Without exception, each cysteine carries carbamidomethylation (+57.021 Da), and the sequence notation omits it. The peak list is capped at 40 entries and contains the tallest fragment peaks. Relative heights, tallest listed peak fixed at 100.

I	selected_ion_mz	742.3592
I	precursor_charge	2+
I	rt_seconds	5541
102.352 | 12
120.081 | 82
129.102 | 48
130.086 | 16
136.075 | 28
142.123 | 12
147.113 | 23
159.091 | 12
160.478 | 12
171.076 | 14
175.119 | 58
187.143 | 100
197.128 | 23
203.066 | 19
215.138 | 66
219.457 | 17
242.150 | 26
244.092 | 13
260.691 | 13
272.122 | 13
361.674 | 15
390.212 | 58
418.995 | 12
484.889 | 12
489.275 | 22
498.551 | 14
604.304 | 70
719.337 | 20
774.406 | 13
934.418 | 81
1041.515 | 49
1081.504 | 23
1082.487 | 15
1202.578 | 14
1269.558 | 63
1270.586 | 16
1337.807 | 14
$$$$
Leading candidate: ITSTFSQDVDGWK
Estimated probability: 0.99
Formula: C66H98N16O23 | Calculated monoisotopic mass: 1482.6991 Da | Mass error: +3.2 ppm | Bond coverage: 7 of 12
Peak assignments: 147.11 y_1, 390.21 y_3, 604.30 y_5, 719.34 y_6, 934.42 y_8, 1081.50 y_9, 1269.56 y_11, 215.14 b_2, 129.10 y_1-H2O, 130.09 y_1-NH3, 197.13 b_2-H2O, 187.14 a_2, 244.09 QD internal, 272.12 VDG internal, 120.08 imm. F, 159.09 imm. W

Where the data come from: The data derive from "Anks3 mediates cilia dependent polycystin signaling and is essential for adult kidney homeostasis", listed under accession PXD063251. Source organism: Mus musculus. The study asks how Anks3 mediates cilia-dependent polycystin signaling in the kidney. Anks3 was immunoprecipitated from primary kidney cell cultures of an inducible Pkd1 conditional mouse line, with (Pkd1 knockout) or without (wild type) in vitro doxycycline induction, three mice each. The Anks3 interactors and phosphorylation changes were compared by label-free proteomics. Sample conditions: strain: Pkd1 flox/flox; Pax8rtTA; TetOCre; material: primary kidney cell culture; extract: anti-Anks3 immunoprecipitate, 75 kDa gel band. Proteolysis: trypsin. Measured on Q Exactive Plus.